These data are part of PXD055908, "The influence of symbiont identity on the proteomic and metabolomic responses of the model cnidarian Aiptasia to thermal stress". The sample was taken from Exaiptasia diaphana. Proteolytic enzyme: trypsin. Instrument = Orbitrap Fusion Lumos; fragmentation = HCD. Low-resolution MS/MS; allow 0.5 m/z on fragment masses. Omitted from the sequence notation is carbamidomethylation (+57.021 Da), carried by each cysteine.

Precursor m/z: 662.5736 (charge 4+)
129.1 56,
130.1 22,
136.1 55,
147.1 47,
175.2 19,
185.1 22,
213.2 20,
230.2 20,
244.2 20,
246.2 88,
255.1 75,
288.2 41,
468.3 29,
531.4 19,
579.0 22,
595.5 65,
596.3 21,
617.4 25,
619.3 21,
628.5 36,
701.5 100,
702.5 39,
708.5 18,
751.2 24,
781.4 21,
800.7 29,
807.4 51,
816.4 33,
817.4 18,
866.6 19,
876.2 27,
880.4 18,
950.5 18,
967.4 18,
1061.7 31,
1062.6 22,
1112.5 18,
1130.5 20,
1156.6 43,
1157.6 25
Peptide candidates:
#1 DNGDGTHTVSYVPDKPGRYNIDVK, probability 90%
Precursor error: -0.8 ppm
Intensity explained: 52%
Source protein: Calponin-homology (CH) domain-containing protein (A0A913WYH0)
Residues: 1685-1708
Fragment matches:
129.1 56 y1-H2O,
130.1 22 none,
136.1 55 immonium Y,
147.1 47 y1,
175.2 19 none,
185.1 22 none,
213.2 20 b2-NH3,
230.2 20 b2,
244.2 20 none,
246.2 88 y2,
255.1 75 none,
288.2 41 none,
468.3 29 y12^3,
531.4 19 y9^2,
579.0 22 none,
595.5 65 y10^2,
596.3 21 none,
617.4 25 y16^3,
619.3 21 none,
628.5 36 none,
701.5 100 y12^2,
702.5 39 none,
708.5 18 none,
751.2 24 y13^2 or y6,
781.4 21 b8-NH3,
800.7 29 none,
807.4 51 none,
816.4 33 none,
817.4 18 none,
866.6 19 none,
876.2 27 y15^2,
880.4 18 b9-NH3,
950.5 18 none,
967.4 18 none,
1061.7 31 y9,
1062.6 22 y9 iso1,
1112.5 18 none,
1130.5 20 b11-NH3,
1156.6 43 none,
1157.6 25 none